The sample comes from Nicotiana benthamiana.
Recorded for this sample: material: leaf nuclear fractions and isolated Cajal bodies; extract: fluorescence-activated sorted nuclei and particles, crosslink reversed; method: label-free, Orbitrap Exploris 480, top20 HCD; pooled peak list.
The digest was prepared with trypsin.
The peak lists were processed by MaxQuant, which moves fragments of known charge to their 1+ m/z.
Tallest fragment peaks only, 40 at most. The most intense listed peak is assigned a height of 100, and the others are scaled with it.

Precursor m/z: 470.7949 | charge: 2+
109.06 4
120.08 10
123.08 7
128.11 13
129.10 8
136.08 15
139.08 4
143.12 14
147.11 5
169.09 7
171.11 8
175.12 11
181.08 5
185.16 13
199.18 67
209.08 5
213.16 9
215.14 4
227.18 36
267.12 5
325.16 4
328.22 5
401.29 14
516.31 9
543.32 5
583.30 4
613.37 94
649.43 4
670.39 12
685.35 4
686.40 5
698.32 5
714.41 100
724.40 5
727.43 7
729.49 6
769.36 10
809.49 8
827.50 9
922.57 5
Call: LITPDILR
Confidence in the match: 0.99
Mods: none
Precursor error: -0.1 ppm
Intensity explained: 63%
Bonds covered: 6 of 7
Fragment assignments: 175.12 y1 | 199.18 a2 | 215.14 internal IT | 227.18 b2 | 328.22 b3 | 401.29 y3 | 516.31 y4 | 613.37 y5 | 714.41 y6 | 809.49 y7-H2O | 827.50 y7